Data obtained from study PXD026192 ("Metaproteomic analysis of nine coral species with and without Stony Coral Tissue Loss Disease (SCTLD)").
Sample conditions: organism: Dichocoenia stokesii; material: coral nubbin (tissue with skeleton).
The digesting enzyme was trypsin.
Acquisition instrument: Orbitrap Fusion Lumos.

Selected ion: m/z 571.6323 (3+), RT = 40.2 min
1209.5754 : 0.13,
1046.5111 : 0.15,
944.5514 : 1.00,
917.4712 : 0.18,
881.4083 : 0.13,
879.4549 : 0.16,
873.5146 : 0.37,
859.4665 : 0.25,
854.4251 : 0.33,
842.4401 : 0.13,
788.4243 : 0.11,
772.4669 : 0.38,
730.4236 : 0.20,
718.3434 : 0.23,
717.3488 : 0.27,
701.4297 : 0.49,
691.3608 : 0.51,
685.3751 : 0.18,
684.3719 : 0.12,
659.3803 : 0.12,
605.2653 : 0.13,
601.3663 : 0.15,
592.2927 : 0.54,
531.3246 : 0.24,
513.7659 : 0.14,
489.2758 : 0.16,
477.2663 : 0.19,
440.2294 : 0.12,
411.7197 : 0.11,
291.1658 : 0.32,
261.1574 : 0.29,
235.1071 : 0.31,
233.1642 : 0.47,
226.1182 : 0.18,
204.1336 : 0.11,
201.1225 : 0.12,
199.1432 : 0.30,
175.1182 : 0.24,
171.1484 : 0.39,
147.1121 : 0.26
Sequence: KLFINNEYVDSVSGK
Reliability: high, 99%
Close rivals: n/a
Intensity explained: 28%; Bonds covered: 8 of 14; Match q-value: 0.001; Observed mass: 1711.875 Da
Fragment assignments: 592.2927 is y6; 691.3608 is y7; 854.4251 is y8; 291.1658 is y3; 147.1121 is y1; 859.4665 is b7; 730.4236 is b6; 477.2663 is y5; 842.4401 is b7-NH3; 204.1336 is y2